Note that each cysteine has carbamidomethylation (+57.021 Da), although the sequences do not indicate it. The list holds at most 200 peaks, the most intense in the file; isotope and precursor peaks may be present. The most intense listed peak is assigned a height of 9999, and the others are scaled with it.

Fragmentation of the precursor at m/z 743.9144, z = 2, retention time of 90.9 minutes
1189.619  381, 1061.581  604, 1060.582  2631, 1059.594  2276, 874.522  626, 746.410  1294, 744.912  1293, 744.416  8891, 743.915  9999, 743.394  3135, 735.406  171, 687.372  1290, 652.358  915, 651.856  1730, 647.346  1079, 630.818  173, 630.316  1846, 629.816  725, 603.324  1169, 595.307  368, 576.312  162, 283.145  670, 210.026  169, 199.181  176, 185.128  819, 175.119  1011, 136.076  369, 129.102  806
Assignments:
* 175.119 = y1
* 576.312 = y5
* 647.346 = y6
* 746.410 = y7
* 874.522 = y8
* 1060.582 = y10
* 1189.619 = y11
* 595.307 = y11^2
* 651.856 = y12^2
* 687.372 = y13^2
* 185.128 = b2
* 630.316 = y6-NH3
* 735.406 = precursor-NH3^2
* 743.915 = precursor^2
* 652.358 = y12^2 M+1
* 744.416 = precursor^2 M+1
* 744.912 = precursor^2 M+2
* 1061.581 = y10 M+1
Sequence: LALEGEKVASNSIR
P(correct): 99%
Also possible: nothing close
Modifications: none; Calculated mass: 1485.8151 Da; Error: -0.6 ppm; Intensity explained: 78%; Bonds covered: 9 of 13; Source protein: DEAD-box ATP-dependent RNA helicase RhpA (rhlE-I, Q88DQ7); Residues the ladder does not order: G5-E6, S10-I13

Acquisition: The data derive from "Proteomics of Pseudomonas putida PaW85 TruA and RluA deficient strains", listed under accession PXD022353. The material is from Pseudomonas putida KT2440. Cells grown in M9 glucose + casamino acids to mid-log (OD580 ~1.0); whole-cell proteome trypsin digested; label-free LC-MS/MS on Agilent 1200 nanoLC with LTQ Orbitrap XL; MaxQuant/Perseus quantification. The proteins were cleaved with trypsin. Instrument | LTQ Orbitrap XL.